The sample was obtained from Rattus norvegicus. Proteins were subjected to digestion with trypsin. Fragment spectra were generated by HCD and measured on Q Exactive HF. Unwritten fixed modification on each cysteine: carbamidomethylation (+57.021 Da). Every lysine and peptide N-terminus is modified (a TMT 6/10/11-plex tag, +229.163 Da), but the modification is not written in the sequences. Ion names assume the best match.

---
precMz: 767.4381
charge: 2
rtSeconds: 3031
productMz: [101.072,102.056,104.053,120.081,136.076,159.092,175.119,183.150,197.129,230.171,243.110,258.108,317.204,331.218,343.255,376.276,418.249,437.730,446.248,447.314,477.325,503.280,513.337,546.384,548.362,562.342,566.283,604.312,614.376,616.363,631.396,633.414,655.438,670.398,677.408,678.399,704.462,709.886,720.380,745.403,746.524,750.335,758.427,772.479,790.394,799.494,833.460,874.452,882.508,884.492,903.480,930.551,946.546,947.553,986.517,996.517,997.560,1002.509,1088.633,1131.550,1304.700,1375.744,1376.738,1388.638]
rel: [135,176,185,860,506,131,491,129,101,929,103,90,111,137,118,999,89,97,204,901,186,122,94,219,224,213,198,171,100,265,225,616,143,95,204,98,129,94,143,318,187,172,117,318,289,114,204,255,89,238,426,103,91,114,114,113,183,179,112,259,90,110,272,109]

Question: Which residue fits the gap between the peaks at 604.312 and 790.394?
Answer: The two peaks differ by 186.082; this matches tryptophan (W), residue mass 186.079.

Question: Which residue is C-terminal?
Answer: Arginine, symbol R.

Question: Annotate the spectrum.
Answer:
102.056: imm E
120.081: imm F
159.092: imm W
175.119: y1+
230.171: intact tag
317.204: b1+
418.249: a2+
446.248: b2+
604.312: b4+
614.376: y5-NH3+
631.396: y5+
758.427: precursor-H2O++
790.394: b5+
903.480: b6+
930.551: y7+
1088.633: y9+

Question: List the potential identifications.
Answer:
1. SESAWLPVFIR, probability 0.99
Probable co-eluting peptide: SWIEEQEMGSFLSVAK [z=3] - y1+ 376.276, y2+ 447.314, b2+ 503.280, y3+ 546.384, b3+ 616.363, y4+ 633.414, b5+ 874.452, b6+ 1002.509, b7+ 1131.550